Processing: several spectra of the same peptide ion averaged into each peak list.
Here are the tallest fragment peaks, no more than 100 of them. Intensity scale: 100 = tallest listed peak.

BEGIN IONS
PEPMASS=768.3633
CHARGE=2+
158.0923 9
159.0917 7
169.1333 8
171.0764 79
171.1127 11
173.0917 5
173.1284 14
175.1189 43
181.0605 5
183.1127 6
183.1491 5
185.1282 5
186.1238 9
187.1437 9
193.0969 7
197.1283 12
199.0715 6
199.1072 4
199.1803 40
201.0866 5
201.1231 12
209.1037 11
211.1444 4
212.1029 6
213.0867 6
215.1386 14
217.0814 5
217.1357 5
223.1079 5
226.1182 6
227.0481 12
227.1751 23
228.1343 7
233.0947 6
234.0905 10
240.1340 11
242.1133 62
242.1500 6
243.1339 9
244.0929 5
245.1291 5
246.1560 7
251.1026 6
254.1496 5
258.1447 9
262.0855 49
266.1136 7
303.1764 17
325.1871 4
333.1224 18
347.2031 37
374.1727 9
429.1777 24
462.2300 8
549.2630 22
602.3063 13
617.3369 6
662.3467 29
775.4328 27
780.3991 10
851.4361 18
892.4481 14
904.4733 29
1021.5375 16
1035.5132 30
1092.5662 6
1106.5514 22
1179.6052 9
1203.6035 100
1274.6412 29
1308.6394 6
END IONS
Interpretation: TC[+57.0215]APAMEIISDTAR
Estimated confidence: very strong
Mods: carbamidomethylation on C2; Elemental formula: C62H106N18O23S2; Order not fixed by the main ion series: T1-C2
Fragment ions:
| m/z | ion |
|---|---|
| 158.0923 | y1-17 |
| 173.0917 | TA internal |
| 173.1284 | IS-28 internal |
| 175.1189 | y1 |
| 183.1127 | IS-18 internal |
| 199.0715 | DT-18 internal |
| 199.1803 | II-28 internal |
| 201.1231 | IS internal |
| 215.1386 | EI-28 internal |
| 217.0814 | DT internal |
| 227.1751 | II internal |
| 234.0905 | a2 |
| 240.1340 | APA internal |
| 243.1339 | EI internal |
| 246.1560 | y2 |
| 262.0855 | b2 |
| 333.1224 | b3 |
| 347.2031 | y3 |
| 374.1727 | MEI internal |
| 429.1777 | PAME internal |
| 462.2300 | y4 |
| 549.2630 | y5 |
| 602.3063 | y11^2 |
| 662.3467 | y6 |
| 775.4328 | y7 |
| 904.4733 | y8 |
| 1035.5132 | y9 |
| 1106.5514 | y10 |
| 1203.6035 | y11 |
| 1274.6412 | y12 |

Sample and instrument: Organism(s): Escherichia coli. The method of fragmentation was HCD.